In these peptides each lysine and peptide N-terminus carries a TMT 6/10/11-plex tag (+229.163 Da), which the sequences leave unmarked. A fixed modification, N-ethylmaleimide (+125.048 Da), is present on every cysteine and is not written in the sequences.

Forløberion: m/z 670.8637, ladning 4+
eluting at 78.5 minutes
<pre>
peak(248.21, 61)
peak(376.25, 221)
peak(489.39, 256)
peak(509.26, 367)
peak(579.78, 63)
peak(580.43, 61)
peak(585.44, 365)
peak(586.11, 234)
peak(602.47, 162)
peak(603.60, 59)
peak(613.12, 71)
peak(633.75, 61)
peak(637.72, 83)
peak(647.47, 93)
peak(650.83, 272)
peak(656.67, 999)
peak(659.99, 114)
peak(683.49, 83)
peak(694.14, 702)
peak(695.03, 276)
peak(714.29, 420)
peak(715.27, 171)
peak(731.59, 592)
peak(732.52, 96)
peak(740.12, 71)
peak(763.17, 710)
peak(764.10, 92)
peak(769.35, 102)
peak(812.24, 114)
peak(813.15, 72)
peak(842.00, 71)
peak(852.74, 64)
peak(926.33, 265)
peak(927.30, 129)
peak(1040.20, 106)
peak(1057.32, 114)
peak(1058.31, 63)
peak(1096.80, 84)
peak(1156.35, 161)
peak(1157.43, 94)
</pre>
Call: CDVRDPDMVHNTVLELIK (prob. 98%)
PTMs: only the fixed ones
Chemical formula: C111[13C]8H196N28[15N]2O35S2
Monoisotopic mass: 2679.4130 Da
Mass error: +4.7 ppm
Explained intensity: 41%
Bond coverage: 5 of 17
Taxon: Mus musculus
Stretches of unproven order: C1-D7, M8-L14
Ions assigned:
763.17: y(11)²⁺ or b(17)-H2O³⁺
731.59: y(4)
509.26: y(11)³⁺
585.44: y(3)-NH3
650.83: b(14)³⁺
489.39: y(2)
376.25: y(1)
602.47: y(3)
1040.20: b(15)²⁺
769.35: b(17)³⁺
732.52: y(4) 13C
1096.80: b(16)²⁺
603.60: y(3) 13C

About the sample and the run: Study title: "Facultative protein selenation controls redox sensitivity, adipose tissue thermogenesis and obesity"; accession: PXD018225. Origin (species): Mus musculus. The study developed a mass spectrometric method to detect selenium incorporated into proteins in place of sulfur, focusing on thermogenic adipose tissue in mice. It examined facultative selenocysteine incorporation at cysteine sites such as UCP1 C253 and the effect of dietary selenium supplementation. Protease used: trypsin. Instrument: LTQ Orbitrap Velos (fragmentation by CID). Fragment tolerance: 0.5 m/z.